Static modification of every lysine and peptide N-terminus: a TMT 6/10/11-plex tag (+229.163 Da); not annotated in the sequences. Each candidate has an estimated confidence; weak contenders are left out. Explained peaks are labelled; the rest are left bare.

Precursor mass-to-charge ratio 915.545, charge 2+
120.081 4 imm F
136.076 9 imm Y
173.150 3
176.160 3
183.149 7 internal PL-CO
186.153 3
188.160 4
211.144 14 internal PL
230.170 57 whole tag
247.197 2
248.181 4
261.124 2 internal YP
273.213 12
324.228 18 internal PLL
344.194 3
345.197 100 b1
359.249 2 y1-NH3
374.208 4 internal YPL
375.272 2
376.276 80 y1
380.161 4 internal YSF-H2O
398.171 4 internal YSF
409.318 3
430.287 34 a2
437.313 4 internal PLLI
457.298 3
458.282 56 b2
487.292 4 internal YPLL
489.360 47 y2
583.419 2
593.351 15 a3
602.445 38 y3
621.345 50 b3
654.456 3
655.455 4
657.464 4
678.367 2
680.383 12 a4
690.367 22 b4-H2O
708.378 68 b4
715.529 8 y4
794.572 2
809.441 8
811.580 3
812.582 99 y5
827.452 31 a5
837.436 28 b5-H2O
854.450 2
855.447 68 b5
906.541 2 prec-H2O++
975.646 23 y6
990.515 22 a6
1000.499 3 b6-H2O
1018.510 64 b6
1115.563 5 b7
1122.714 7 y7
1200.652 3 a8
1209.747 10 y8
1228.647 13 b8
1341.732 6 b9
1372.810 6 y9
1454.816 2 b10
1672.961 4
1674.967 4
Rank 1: DIYSFYPLLIK
Certainty: 0.99
Mods: only the fixed ones; Calculated monoisotopic mass: 1829.0745 Da; Intensity explained: 93%; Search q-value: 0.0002; Protein: Ryanodine receptor (RyR, Q24498); Position in protein: 3513-3523; Residues the ladder does not order: none

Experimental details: The biological material was derived from Drosophila melanogaster. Recorded for this sample: run type: fraction series; strain: w1118; material: thorax (skeletal muscle), male; mixed conditions: age 1 week and 8 weeks; fraction: 15. The digest was prepared with trypsin. Measured on Orbitrap Fusion (HCD).